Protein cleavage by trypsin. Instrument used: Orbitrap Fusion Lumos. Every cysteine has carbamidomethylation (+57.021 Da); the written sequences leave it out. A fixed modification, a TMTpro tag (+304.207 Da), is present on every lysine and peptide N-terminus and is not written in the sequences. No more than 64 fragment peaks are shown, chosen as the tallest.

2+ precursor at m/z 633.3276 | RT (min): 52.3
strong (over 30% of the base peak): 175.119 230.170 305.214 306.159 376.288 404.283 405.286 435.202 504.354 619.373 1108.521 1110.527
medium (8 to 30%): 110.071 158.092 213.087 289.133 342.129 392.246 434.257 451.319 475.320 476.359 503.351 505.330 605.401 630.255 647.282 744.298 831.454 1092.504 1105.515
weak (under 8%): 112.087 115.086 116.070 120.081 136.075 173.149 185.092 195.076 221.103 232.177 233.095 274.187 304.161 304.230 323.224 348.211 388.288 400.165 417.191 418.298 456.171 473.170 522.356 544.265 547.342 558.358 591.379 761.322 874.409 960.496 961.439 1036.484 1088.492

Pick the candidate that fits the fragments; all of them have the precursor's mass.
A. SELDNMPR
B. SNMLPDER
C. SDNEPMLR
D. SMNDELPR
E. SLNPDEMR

E, which is SLNPDEMR.

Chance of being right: 99%
Fragment matches:
R-NH3 immonium: 112.087
y1-NH3: 158.092
y1: 175.119
y2-NH3: 289.133
cleaved tag: 305.214
y2: 306.159
PDE internal: 342.129
b1: 392.246
y3-H2O: 417.191
y3: 435.202
NPDE internal: 456.171
PDEM internal: 473.170
b2: 505.330
a3: 591.379
b3: 619.373
y5-NH3: 630.255
y5: 647.282
y6-NH3: 744.298
y6: 761.322
b5: 831.454
y7: 874.409
b6: 960.496